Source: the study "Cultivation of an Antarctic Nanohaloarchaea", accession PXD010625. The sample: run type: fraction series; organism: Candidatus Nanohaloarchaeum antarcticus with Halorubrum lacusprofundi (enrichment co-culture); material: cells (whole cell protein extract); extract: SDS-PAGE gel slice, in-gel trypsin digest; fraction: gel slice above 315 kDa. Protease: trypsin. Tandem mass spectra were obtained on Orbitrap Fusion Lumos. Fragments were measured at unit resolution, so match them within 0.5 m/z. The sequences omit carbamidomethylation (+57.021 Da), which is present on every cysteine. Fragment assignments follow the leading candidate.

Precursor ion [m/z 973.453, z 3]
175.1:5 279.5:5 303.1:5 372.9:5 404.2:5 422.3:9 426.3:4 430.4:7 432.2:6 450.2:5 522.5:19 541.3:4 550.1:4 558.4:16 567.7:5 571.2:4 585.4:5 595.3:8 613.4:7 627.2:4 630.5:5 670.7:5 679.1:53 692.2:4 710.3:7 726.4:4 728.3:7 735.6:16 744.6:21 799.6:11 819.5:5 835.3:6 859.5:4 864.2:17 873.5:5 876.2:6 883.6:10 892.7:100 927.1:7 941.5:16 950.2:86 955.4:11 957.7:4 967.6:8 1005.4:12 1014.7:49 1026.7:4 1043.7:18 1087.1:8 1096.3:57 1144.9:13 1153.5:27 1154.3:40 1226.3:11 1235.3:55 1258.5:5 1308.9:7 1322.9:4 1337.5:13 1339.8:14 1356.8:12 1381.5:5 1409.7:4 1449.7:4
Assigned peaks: 175.1: y_1; 558.4: y_4; 744.6: y_6; 372.9: y_6^2+; 859.5: y_7; 430.4: y_7^2+; 1043.7: y_9; 522.5: y_9^2+; 630.5: y_11^2+; 1356.8: y_12; 679.1: y_12^2+; 735.6: y_13^2+; 864.2: y_16^2+; 892.7: y_17^2+; 950.2: y_18^2+; 1014.7: y_19^2+; 1096.3: y_20^2+; 1153.5: y_21^2+; 1235.3: y_22^2+; 1337.5: y_24^2+; 450.2: b_5; 613.4: b_6; 728.3: b_7; 1449.7: b_14; 1026.7: y_9-NH3; 1339.8: y_12-NH3; 883.6: y_17-H2O^2+; 1087.1: y_20-H2O^2+; 1144.9: y_21-H2O^2+; 1226.3: y_22-H2O^2+; 432.2: b_5-H2O; 595.3: b_6-H2O; 710.3: b_7-H2O; 873.5: b_8-H2O; 422.3: a_5; 585.4: a_6; 967.6: precursor-H2O^3+
Best match: TGSGFYDYEN[+0.9840]GGAEIPTDAIDADVRKR 95%
Monoisotopic mass: 2917.3366 Da | Matched intensity: 78% | Backbone bonds with an ion: 16 of 26